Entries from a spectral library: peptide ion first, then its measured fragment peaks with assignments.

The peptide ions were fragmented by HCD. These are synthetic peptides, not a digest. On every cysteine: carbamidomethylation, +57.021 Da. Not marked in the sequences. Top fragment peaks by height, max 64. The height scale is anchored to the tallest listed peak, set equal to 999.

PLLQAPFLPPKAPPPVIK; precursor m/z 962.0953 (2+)
129.1021 46 y1-H2O
147.1125 47 y1
183.1492 101 a2
211.1441 208 b2
260.1973 52 y2
282.1815 34
313.1877 58 internal-LQA
323.2075 39 internal-PPK
324.2286 161 b3
341.2549 44 y3-H2O
358.2130 35 internal-PFL
365.2188 38
393.2130 99
395.2641 44
410.2415 67 internal-LQAP
412.2902 42
424.2935 42 a4
452.2863 294 b4
454.2664 35
456.3187 61 y4
478.3031 35
495.3287 164 a5
504.3164 36 internal-PPPVI
505.3159 44 b5-H2O
506.3033 53
522.3318 57 y10²⁺
523.3237 626 b5
553.3713 119 y5
557.3115 41
620.3821 40 b6
632.4195 36
650.4233 740 y6
681.4276 35
700.9384 110 y13²⁺
721.4634 84 y7
733.4387 36
736.4553 62 y14²⁺
751.4503 106
767.4464 89 b7
784.4631 56
800.4846 109 y15²⁺
809.4963 37
832.5046 39 b16²⁺
852.5367 93 a8
857.0240 123 y16²⁺
863.5063 43 b8-NH3
880.5294 456 b8
889.0455 42 b17²⁺
897.5609 76
914.0742 35
929.9806 55
946.6061 54 y9
952.9625 64
953.4456 65
1043.6609 999 y10
1156.7472 72 y11
1254.7507 38
1255.7606 44 b12-H2O
1273.7758 193 b12
1274.7618 100
1303.8239 43 y12
1370.8032 35
1400.8657 855 y13
1471.9043 171 y14
Probability: 99%